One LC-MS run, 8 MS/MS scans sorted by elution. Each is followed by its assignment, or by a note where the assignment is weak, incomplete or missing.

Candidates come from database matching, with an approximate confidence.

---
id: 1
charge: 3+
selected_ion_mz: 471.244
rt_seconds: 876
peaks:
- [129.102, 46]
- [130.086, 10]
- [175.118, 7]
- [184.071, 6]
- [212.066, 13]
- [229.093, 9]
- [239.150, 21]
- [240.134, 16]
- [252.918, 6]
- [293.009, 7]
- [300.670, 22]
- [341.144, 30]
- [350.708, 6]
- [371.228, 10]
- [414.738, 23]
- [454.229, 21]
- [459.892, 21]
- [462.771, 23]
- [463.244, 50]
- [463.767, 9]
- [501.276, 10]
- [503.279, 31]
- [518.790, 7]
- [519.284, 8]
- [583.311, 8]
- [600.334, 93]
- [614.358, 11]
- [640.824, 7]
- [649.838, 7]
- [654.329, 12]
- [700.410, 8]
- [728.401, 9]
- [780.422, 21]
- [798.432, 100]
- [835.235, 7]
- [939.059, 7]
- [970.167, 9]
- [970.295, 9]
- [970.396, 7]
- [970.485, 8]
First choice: NNEQKPTPDQLK (probable)
From protein: Phosphoprotein phosphatase 2A regulatory subunit (SS50377_14276, V6LM32) | Protein positions: 452-463
Ion assignments: 129.102 = y1-H2O | 130.086 = y1-NH3 | 212.066 = b2-NH3 | 229.093 = b2 | 300.670 = y5++ | 341.144 = int. PDQ | 371.228 = y3-NH3 | 454.229 = int. PDQL | 463.767 = y8++ | 503.279 = y4 | 518.790 = y9-H2O++ | 519.284 = y9-NH3++ | 583.311 = y5-NH3 | 600.334 = y5 | 640.824 = y11-NH3++ | 780.422 = y7-H2O | 798.432 = y7

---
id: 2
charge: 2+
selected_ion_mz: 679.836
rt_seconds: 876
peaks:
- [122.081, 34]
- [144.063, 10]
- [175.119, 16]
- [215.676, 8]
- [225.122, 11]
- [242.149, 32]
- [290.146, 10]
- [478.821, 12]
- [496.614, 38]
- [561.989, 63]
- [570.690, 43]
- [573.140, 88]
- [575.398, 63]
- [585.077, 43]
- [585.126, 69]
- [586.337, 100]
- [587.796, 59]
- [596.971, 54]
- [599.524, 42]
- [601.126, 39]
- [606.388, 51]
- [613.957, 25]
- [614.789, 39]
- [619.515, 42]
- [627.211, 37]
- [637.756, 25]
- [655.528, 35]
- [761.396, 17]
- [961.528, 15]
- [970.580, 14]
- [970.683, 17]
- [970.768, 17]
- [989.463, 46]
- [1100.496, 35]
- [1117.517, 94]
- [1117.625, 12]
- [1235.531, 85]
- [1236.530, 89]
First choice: IQQNDTQQIDR (probable)
From protein: Outer dynein arm-docking complex subunit 4 (SS50377_13071, V6LT96) | Protein positions: 311-321
Ion assignments: 175.119 = y1 | 225.122 = b2-NH3 | 242.149 = b2 | 290.146 = y2 | 989.463 = y8 | 1100.496 = y9-NH3 | 1117.517 = y9

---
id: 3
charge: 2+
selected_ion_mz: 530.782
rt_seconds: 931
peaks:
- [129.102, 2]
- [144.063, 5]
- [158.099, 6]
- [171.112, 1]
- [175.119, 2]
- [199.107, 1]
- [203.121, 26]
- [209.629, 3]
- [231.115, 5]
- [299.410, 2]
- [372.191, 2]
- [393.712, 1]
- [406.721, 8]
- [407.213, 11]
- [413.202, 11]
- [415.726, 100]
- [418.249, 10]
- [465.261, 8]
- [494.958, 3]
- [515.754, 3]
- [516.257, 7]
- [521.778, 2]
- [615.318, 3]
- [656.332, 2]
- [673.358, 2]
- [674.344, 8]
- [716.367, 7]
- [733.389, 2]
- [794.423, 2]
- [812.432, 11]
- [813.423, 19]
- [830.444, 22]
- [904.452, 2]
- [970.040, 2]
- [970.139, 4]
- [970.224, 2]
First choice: MVPTVDRSR (probable)
From protein: Elongation factor 2 (SS50377_15477, V6LIQ4) | Protein positions: 380-388
Ion assignments: 171.112 = int. PT-CO | 175.119 = y1 | 199.107 = int. PT | 203.121 = a2 | 231.115 = b2 | 406.721 = y7-H2O++ | 407.213 = y7-NH3++ | 413.202 = int. PTVD | 415.726 = y7++ | 418.249 = y3 | 465.261 = y8++ | 521.778 = precursor-H2O++ | 615.318 = y5-NH3 | 656.332 = int. PTVDRS | 716.367 = y6-NH3 | 733.389 = y6 | 812.432 = y7-H2O | 813.423 = y7-NH3 | 830.444 = y7

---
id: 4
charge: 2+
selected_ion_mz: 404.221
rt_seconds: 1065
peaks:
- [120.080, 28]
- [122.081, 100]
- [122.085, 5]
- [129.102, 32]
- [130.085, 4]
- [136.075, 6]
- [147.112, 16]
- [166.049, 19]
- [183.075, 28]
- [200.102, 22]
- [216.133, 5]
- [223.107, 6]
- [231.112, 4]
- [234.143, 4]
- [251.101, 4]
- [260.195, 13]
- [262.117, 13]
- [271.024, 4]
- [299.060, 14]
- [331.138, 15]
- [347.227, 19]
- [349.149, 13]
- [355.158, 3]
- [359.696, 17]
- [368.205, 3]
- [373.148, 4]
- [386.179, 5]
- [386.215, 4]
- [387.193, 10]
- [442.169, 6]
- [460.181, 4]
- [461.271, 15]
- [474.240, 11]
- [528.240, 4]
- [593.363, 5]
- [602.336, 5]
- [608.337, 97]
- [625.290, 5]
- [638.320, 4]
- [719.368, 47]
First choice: AQFNSLK (probable)
From protein: Uncharacterized protein (SS50377_16708, V6LGK9) | Protein positions: 34-40
Ion assignments: 120.080 = imm. F | 129.102 = y1-H2O | 130.085 = y1-NH3 | 147.112 = y1 | 183.075 = b2-NH3 | 200.102 = b2 | 260.195 = y2 | 262.117 = int. FN | 331.138 = int. FNS-H2O | 347.227 = y3 | 349.149 = int. FNS | 359.696 = y6-H2O++ | 461.271 = y4 | 608.337 = y5 | 719.368 = y6-NH3

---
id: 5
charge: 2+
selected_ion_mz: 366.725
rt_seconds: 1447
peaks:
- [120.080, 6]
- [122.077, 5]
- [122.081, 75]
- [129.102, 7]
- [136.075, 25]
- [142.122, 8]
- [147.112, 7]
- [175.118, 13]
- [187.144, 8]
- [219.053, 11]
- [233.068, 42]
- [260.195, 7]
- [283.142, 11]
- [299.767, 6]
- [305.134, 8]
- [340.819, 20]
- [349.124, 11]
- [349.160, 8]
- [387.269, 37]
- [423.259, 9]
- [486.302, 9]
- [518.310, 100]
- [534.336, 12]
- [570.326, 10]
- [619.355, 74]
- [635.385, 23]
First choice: no reliable match

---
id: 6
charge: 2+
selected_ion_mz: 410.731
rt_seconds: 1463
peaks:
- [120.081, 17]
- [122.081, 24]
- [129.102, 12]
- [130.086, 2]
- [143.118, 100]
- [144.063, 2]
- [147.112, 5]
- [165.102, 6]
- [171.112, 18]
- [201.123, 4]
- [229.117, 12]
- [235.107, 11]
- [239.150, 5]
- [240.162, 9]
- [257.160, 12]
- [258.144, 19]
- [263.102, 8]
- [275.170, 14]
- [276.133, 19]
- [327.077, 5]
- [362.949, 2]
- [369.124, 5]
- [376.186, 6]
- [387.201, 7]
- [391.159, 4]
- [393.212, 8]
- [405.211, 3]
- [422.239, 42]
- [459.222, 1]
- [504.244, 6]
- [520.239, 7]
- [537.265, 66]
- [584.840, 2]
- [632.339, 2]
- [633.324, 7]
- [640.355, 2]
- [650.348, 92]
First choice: GIIDFQK (probable)
From protein: Uncharacterized protein (SS50377_12608, V6LUF2) | Protein positions: 407-413
Ion assignments: 120.081 = imm. F | 129.102 = y1-H2O | 130.086 = y1-NH3 | 143.118 = a2 | 147.112 = y1 | 171.112 = b2 | 201.123 = int. ID-CO | 229.117 = int. ID | 235.107 = int. DF-CO | 257.160 = y2-H2O | 258.144 = y2-NH3 | 263.102 = int. DF | 275.170 = y2 | 276.133 = int. FQ | 376.186 = int. IDF | 391.159 = int. DFQ | 405.211 = y3-NH3 | 422.239 = y3 | 504.244 = int. IDFQ | 520.239 = y4-NH3 | 537.265 = y4 | 632.339 = y5-H2O | 633.324 = y5-NH3 | 650.348 = y5

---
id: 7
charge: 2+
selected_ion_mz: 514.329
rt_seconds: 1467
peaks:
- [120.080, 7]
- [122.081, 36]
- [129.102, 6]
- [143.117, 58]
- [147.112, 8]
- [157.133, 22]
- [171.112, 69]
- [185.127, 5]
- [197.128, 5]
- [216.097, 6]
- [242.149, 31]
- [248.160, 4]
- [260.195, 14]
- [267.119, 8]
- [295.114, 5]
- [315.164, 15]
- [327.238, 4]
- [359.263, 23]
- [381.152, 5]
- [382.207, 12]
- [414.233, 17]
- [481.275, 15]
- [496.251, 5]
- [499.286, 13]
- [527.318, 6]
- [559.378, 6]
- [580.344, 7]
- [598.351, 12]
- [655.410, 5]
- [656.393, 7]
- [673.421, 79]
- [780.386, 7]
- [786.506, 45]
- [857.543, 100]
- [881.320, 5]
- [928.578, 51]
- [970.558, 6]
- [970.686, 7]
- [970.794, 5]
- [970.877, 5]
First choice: VAAINTVVIK (secure)
From protein: Kinase (SS50377_17803, V6LDD9) | Protein positions: 550-559
Ion assignments: 129.102 = y1-H2O | 143.117 = a2 | 147.112 = y1 | 157.133 = int. AI-CO | 171.112 = b2 | 185.127 = int. AI | 216.097 = int. NT | 242.149 = b3 | 260.195 = y2 | 315.164 = int. NTV | 359.263 = y3 | 414.233 = int. NTVV | 559.378 = y5 | 655.410 = y6-H2O | 656.393 = y6-NH3 | 673.421 = y6 | 786.506 = y7 | 857.543 = y8 | 928.578 = y9

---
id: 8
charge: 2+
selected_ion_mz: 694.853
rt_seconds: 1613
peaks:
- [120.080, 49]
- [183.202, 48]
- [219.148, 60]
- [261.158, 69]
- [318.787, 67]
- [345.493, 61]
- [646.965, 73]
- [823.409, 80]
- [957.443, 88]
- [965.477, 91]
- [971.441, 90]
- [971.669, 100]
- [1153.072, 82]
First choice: IFYAASFAANSAR (favoured)
Ion assignments: 120.080 = imm. F | 261.158 = b2 | 823.409 = y8 | 965.477 = y10

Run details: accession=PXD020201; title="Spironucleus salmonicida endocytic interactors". Organism: Spironucleus salmonicida. Conditions of this sample: extract: native anti-HA co-immunoprecipitation eluate. The digest was prepared with trypsin. Spectra were acquired on Orbitrap Fusion Lumos.